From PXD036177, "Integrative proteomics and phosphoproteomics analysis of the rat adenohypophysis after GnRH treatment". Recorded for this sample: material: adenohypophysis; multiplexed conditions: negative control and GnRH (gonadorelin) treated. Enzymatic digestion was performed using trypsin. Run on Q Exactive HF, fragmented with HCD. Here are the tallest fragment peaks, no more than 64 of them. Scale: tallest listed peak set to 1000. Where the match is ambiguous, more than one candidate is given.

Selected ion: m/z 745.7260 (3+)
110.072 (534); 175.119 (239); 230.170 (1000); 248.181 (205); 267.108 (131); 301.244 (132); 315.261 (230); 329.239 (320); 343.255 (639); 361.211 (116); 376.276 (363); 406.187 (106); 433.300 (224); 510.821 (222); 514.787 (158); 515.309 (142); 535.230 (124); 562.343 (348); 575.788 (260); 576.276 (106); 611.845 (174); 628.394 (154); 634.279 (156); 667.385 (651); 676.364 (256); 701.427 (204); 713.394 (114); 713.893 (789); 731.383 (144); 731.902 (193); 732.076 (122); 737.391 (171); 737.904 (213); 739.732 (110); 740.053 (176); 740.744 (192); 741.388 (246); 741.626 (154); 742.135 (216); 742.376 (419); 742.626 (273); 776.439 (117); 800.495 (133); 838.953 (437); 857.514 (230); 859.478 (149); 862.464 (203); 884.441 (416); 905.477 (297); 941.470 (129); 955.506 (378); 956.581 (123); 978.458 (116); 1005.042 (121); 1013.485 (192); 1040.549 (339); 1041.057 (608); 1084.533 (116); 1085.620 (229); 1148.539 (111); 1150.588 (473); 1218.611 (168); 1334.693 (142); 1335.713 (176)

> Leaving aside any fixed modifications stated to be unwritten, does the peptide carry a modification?
Yes. Mods: a TMT 6/10/11-plex tag on the N-terminus and carbamidomethylation on C16.

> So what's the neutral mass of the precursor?
Neutral mass: 2234.156 Da; formula: (m/z − 1.00728) × 3.

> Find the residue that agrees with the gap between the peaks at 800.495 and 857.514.
The gap comes to 57.019. The residue that fits is glycine (G), residue mass 57.021.

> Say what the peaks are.
y1 +R	175.119
y3 +C(cam)A	406.187
y4 +E	535.230
y7 +HLV	884.441
y8 +E	1013.485
b1 +(tmt)-M	361.211
b5	701.427
b6 +V	800.495
b7 +G	857.514
b8 +V	956.581
b9 +E	1085.620
b10(2+) +H	611.845
b11(2+) +E	676.364
precursor-NH3(3+)	740.053
H immonium	110.072
intact tag	230.170

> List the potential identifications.
(tmt)-MVLAGVGVEHEHLVEC(cam)AR
Estimated probability: 99%

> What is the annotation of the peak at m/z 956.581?
The signal at m/z 956.581 is annotated b8: the first 8 residues (MVLAGVGV), charge 1+.